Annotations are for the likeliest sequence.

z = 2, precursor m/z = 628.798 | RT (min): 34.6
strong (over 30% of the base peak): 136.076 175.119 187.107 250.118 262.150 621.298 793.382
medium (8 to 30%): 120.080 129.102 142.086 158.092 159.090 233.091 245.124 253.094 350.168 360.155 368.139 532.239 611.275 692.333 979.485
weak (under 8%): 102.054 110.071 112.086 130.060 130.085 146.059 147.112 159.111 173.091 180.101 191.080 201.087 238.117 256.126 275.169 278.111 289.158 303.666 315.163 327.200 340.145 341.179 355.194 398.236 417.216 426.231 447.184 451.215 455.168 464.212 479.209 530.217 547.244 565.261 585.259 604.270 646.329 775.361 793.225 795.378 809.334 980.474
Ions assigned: 175.119 -> y1 +R; 262.150 -> y2 +S; 621.298 -> y5 +PFD; 692.333 -> y6 +A; 793.382 -> y7 +T; 979.485 -> y8 +K(+58.01); 278.111 -> b2 +NY; 464.212 -> b3 +K(+58.01); 565.261 -> b4 +T; 158.092 -> y1-NH3; 245.124 -> y2-NH3; 360.155 -> y3-NH3; 604.270 -> y5-NH3; 447.184 -> b3-NH3; 547.244 -> b4-H2O; 250.118 -> a2; 173.091 -> internal TA; 350.168 -> internal YK(+58.01); 451.215 -> internal YK(+58.01)T; 112.086 -> Imm-R-NH3; 120.080 -> Imm-F; 136.076 -> Imm-Y
Potential peptides:
- NYK(+58.01)TAPFDSR: fair

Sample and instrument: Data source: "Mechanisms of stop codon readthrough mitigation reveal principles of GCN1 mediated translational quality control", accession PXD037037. The study's record names Caenorhabditis elegans and Homo sapiens. Proteins were subjected to digestion with trypsin. Fragmentation was carried out by HCD, with Q Exactive HF as the instrument.